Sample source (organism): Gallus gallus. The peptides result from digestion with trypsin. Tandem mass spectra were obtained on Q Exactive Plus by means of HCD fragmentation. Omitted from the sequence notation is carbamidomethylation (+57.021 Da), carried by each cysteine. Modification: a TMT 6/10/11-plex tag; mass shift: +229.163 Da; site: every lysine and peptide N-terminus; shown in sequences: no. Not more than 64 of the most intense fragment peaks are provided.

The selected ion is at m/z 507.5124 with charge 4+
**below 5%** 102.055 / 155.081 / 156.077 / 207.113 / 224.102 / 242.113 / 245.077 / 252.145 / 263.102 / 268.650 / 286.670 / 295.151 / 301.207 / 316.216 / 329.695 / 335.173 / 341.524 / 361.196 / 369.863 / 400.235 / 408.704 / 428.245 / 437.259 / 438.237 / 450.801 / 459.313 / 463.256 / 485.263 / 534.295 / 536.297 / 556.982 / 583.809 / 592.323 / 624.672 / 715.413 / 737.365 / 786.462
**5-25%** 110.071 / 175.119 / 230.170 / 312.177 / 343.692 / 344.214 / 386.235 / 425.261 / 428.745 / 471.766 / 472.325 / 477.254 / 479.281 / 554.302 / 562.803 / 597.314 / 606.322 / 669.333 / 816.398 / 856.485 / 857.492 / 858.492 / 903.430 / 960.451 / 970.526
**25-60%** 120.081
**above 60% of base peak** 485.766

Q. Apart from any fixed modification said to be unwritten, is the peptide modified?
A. Negative.

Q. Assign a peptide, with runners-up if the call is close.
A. RGENLGNPGSFDELHR - 99%

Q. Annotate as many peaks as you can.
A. 102.055 Imm-E; 110.071 Imm-H; 120.081 Imm-F; 155.081 internal PG; 175.119 y1; 224.102 internal PGS-H2O; 230.170 intact tag; 242.113 internal PGS; 245.077 internal DE; 263.102 internal FD; 268.650 y4-H2O(2+); 286.670 b3(2+); 295.151 y2-NH3; 312.177 y2; 343.692 b4(2+); 400.235 b5(2+); 408.704 y6(2+); 425.261 y3; 428.745 b6(2+); 477.254 b7-NH3(2+); 485.766 b7(2+); 534.295 b8(2+); 536.297 y4-H2O; 554.302 y4; 562.803 b9(2+); 597.314 b10-H2O(2+); 606.322 b10(2+); 669.333 y5; 737.365 b12(2+); 816.398 y6; 856.485 b6; 903.430 y7; 960.451 y8; 970.526 b7

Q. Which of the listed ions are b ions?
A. b3, b4, b5, b6, b7, b8, b9, b10 and b12.

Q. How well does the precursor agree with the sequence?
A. A theoretical m/z of 507.5119 puts the error at +1.1 ppm.

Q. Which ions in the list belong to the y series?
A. y1, y2, y3, y4, y5, y6, y7 and y8.

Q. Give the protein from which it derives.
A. Translocase of outer mitochondrial membrane 40 like (TOMM40L, A0A8V1AET8), residues 15 to 30.